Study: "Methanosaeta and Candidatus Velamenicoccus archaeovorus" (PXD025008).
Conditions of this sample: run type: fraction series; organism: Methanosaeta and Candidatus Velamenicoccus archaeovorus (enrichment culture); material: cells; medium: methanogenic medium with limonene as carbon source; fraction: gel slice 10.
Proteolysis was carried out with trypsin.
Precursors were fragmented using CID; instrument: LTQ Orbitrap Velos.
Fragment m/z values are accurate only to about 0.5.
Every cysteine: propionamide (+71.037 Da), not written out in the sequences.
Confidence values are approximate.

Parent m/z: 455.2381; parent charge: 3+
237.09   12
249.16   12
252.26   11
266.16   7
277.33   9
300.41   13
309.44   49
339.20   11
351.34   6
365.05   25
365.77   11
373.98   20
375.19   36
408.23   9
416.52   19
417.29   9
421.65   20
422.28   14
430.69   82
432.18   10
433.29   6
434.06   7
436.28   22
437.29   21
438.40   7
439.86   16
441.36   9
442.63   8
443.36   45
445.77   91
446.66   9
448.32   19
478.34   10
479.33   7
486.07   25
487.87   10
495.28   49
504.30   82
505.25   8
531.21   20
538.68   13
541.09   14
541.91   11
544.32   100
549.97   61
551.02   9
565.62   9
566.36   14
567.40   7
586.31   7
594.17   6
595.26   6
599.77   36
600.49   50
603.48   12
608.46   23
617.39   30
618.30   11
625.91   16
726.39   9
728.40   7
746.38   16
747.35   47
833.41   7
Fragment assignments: b4^2 = 266.16; y5^2 = 309.44; y6^2 or b6^2 = 373.98; y3 = 375.19; b7^2 = 430.69; b3 = 432.18; b8^2 = 495.28; y4 = 504.30; y4 M+1 = 505.25; b4 = 531.21; b9^2 = 538.68; b10-H2O^2 = 586.31; y5 = 617.39; y6-H2O = 728.40; y6 = 746.38; b6 = 747.35; y7 = 833.41
Sequences that fit:
1. RQM(ox)VSELESLR (confidence 0.99)
Elemental formula: C55H98N18O20S; Calculated monoisotopic mass: 1362.6925 Da; Share of listed intensity explained: 35%; Bond coverage: 7 of 10; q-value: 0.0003; Measured neutral mass: 1362.692 Da; Stretches of unproven order: R1-M3, L10-R11